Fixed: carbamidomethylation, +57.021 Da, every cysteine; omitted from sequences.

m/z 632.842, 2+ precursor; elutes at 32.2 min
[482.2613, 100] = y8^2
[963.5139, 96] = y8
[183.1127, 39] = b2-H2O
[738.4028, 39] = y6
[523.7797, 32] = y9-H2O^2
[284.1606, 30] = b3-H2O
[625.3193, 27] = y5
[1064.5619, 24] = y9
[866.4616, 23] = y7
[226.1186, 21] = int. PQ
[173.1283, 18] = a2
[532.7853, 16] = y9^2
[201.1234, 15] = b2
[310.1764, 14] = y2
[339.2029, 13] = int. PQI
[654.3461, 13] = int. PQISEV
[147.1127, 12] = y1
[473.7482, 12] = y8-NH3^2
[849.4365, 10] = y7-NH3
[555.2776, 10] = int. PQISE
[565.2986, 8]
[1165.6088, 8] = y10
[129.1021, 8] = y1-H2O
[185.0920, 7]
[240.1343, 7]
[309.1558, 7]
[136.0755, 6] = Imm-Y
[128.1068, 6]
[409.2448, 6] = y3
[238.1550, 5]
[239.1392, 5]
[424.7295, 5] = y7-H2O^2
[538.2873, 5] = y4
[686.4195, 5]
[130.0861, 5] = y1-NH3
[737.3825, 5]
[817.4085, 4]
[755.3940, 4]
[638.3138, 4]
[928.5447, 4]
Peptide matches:
* VTTPQISEVYK 99%
Modifications: none; Chemical formula: C57H93N13O19; Monoisotopic mass: 1263.6711 Da; Share of listed intensity explained: 90%; Bond coverage: 10 of 10; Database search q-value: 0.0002; Residues whose order the peaks leave open: none

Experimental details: Species sampled: Prevotella intermedia ATCC 25611 = DSM 20706. The sample: strain: ATCC 25611. Cleaved with trypsin. Note that the data were acquired on Orbitrap Fusion Lumos with HCD fragmentation.